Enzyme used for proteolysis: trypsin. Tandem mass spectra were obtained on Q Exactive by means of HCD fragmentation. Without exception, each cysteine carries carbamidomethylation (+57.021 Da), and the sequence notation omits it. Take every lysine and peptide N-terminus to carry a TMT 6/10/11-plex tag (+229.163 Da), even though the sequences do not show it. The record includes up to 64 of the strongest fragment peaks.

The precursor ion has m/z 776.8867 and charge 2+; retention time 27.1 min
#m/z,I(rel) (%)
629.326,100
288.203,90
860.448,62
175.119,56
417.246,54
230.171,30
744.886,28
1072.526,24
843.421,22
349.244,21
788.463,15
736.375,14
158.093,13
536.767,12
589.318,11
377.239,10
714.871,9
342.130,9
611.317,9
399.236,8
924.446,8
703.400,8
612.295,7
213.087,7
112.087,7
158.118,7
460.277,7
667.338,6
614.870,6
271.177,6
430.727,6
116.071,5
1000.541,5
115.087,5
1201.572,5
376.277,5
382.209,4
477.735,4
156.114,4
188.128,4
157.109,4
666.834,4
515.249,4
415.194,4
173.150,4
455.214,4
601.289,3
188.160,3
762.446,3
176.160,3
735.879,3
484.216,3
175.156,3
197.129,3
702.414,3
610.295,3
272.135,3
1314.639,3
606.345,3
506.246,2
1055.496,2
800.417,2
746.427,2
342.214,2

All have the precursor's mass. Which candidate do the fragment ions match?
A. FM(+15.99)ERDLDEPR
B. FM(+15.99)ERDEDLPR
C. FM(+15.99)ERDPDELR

The answer is C.

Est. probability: 99%
Ion assignments:
R-17 immonium: 112.087
y1-18: 157.109
y1-17: 158.093
y1: 175.119
internal-DP: 213.087
cleaved tag: 230.171
y2-17: 271.177
internal-RD: 272.135
y2: 288.203
internal-PDE: 342.130
a1: 349.244
b1: 377.239
y3-18: 399.236
y3: 417.246
internal-PDEL: 455.214
b2-64: 460.277
internal-RDPD: 484.216
y8-18^2: 506.246
y8^2: 515.249
b3-64: 589.318
y5-18: 611.317
y5-17: 612.295
y5: 629.326
prec-64^2: 744.886
b5-64: 860.448
b5: 924.446
b7-64: 1072.526
b8-64: 1201.572